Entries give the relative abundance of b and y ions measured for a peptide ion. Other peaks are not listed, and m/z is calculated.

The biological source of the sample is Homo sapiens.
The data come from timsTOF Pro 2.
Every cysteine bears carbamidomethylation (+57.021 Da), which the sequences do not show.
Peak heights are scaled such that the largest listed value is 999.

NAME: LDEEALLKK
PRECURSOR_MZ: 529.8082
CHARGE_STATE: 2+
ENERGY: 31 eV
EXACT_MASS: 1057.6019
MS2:
388.292 | 809 = y3
487.203 | 999 = b4
501.376 | 686 = y4
558.241 | 709 = b5
572.413 | 407 = y5
701.456 | 603 = y6
830.498 | 380 = y7
945.525 | 502 = y8

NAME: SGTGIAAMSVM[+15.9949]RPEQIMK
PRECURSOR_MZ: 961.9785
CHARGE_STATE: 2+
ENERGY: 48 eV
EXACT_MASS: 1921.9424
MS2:
278.153 | 866 = y2
391.237 | 455 = y3
558.288 | 993 = b7
689.329 | 683 = b8
745.391 | 63 = y6
1048.528 | 999 = y8
1147.596 | 411 = y9
1234.628 | 487 = y10
1404.661 | 677 = b14

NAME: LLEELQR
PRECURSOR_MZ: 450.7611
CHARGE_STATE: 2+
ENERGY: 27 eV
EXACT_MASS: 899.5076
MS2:
303.178 | 330 = y2
416.262 | 337 = y3
485.261 | 380 = b4
545.304 | 662 = y4
674.347 | 759 = y5
787.431 | 999 = y6

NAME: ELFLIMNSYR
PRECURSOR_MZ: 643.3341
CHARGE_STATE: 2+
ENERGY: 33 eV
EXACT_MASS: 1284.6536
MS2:
243.134 | 308 = b2
338.182 | 188 = y2
390.202 | 233 = b3
425.214 | 451 = y3
503.286 | 515 = b4
539.257 | 440 = y4
616.370 | 440 = b5
670.298 | 999 = y5
783.382 | 683 = y6
896.466 | 518 = y7
1043.534 | 402 = y8

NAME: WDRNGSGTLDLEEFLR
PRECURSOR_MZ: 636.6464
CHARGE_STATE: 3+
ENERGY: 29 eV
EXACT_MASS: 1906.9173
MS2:
347.182 | 719 = y5++
435.271 | 421 = y3
494.236 | 410 = b9++
517.779 | 999 = y8++
551.749 | 518 = b10++
564.314 | 675 = y4
572.258 | 186 = b4
608.291 | 298 = b11++
672.813 | 235 = b12++
693.357 | 772 = y5
716.311 | 429 = b6
773.333 | 324 = b7
806.441 | 436 = y6
874.380 | 485 = b8
921.468 | 358 = y7
987.464 | 388 = b9
1034.552 | 507 = y8
1102.491 | 406 = b10

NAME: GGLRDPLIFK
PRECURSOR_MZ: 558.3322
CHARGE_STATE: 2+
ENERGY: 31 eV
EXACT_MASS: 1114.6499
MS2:
294.181 | 925 = y2
384.235 | 607 = b4
499.262 | 999 = b5
596.315 | 181 = b6
617.402 | 503 = y5
709.399 | 959 = b7
732.429 | 540 = y6
822.483 | 396 = b8
969.552 | 344 = b9

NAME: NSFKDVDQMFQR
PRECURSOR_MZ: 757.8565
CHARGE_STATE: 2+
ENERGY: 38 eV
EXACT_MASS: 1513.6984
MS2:
303.178 | 999 = y2
450.246 | 465 = y3
477.246 | 424 = b4
592.273 | 691 = b5
691.341 | 621 = b6
709.345 | 494 = y5
806.368 | 337 = b7
824.372 | 598 = y6
923.440 | 755 = y7
1038.467 | 726 = y8
1166.562 | 488 = y9
1212.535 | 337 = b10
1313.631 | 325 = y10
1340.594 | 290 = b11

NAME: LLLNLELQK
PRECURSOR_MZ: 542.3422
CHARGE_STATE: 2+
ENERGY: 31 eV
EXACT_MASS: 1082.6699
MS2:
340.259 | 476 = b3
388.255 | 581 = y3
517.298 | 272 = y4
567.386 | 541 = b5
630.382 | 247 = y5
744.425 | 367 = y6
857.509 | 999 = y7
970.593 | 687 = y8

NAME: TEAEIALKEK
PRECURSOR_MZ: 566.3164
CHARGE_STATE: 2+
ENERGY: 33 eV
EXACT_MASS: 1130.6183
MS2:
231.098 | 293 = b2
302.135 | 373 = b3
404.250 | 999 = y3
431.177 | 416 = b4
517.334 | 576 = y4
544.261 | 235 = b5
588.372 | 376 = y5
701.456 | 420 = y6
830.498 | 608 = y7
901.535 | 767 = y8
985.520 | 232 = b9
1030.578 | 311 = y9

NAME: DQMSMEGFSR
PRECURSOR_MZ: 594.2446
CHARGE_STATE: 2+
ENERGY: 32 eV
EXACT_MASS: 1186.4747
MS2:
462.165 | 925 = b4
466.241 | 650 = y4
595.283 | 925 = y5
726.324 | 912 = y6
813.356 | 295 = y7
944.396 | 999 = y8

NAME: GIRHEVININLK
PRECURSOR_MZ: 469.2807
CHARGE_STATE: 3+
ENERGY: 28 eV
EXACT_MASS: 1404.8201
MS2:
232.640 | 576 = b4++
244.166 | 521 = y4++
297.161 | 999 = b5++
327.214 | 433 = b3
346.696 | 576 = b6++
374.240 | 607 = y3
403.238 | 593 = b7++
460.259 | 423 = b8++
464.273 | 300 = b4
487.324 | 402 = y4
516.801 | 655 = b9++
573.823 | 423 = b10++
593.315 | 771 = b5
601.367 | 521 = y5
618.365 | 361 = y10++
692.384 | 297 = b6
714.451 | 617 = y6
805.468 | 392 = b7
813.519 | 211 = y7
919.511 | 153 = b8
942.562 | 256 = y8
1032.595 | 286 = b9
1259.722 | 31 = b11